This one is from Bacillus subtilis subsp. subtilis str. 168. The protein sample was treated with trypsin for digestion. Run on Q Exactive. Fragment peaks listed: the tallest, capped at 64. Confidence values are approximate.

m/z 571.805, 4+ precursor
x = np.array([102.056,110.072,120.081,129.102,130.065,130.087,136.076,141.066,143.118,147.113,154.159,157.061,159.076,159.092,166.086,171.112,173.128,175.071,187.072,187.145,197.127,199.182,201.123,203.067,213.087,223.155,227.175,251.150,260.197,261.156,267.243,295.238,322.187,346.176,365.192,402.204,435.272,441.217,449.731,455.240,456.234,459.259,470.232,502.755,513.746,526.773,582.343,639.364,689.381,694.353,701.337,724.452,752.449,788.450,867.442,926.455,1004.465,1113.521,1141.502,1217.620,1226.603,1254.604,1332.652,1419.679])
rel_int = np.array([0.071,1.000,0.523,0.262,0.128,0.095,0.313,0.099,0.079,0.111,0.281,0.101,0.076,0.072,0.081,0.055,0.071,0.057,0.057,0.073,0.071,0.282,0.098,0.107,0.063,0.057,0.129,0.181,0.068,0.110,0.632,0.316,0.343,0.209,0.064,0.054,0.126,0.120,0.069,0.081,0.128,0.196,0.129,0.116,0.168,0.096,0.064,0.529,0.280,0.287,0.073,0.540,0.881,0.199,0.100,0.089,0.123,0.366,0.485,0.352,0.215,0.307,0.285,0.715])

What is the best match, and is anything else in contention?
{"ALHLFGLLSDGGVHSHINHLF": "almost certain, 99%"}

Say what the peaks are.
imm(H)	110.072
imm(F)	120.081
y1	166.086
b3	322.187
internal HIN	365.192
b4	435.272
internal HLFG	455.240
y8^2+	502.755
b5	582.343
b6	639.364
y13-H2O^2+	701.337
a7	724.452
b7	752.449
y7	867.442
y11	1217.620
y12	1332.652
y13	1419.679

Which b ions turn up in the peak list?
b3, b4, b5, b6 and b7.

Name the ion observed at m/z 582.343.
Ion: b5. m/z: 582.343. Corresponds to the first 5 residues (ALHLF), charge 1+.

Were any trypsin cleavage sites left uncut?
No site was missed.